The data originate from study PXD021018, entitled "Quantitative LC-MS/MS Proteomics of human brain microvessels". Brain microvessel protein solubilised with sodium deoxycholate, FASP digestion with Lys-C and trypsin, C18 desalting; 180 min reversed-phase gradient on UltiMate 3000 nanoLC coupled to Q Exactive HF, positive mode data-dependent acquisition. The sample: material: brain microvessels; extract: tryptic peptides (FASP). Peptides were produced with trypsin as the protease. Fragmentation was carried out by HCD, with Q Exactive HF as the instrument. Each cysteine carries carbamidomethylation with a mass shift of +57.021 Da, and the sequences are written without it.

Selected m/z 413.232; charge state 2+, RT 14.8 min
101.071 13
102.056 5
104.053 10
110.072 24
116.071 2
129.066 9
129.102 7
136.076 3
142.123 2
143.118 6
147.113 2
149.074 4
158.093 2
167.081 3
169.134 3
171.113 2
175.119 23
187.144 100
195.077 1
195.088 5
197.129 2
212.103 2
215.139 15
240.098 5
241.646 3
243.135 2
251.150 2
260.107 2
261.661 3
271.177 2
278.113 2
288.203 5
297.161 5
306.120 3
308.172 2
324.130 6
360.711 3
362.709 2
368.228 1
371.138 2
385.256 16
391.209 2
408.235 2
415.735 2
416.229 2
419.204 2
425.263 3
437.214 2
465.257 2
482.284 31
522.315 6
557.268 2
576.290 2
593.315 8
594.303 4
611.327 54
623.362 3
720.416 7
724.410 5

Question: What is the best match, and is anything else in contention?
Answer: TLEGHLR, probability 0.99

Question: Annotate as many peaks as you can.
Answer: 187.144 = a2; 611.327 = y5; 482.284 = y4; 110.072 = imm(H); 175.119 = y1; 215.139 = b2; 593.315 = y5-H2O; 324.130 = internal EGH; 297.161 = y5-H2O 2+; 288.203 = y2; 195.088 = internal GH; 724.410 = y6; 102.056 = imm(E); 594.303 = y5-NH3; 425.263 = y3; 306.120 = internal EGH-H2O; 241.646 = y4 2+; 362.709 = y6 2+; 437.214 = internal LEGH; 158.093 = y1-NH3; 308.172 = internal GHL; 271.177 = y2-NH3; 197.129 = b2-H2O; 251.150 = internal HL; 408.235 = y3-NH3; 243.135 = internal LE; 465.257 = y4-NH3

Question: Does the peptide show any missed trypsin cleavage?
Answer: None present.

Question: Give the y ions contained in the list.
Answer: y1, y2, y3, y4, y5 and y6.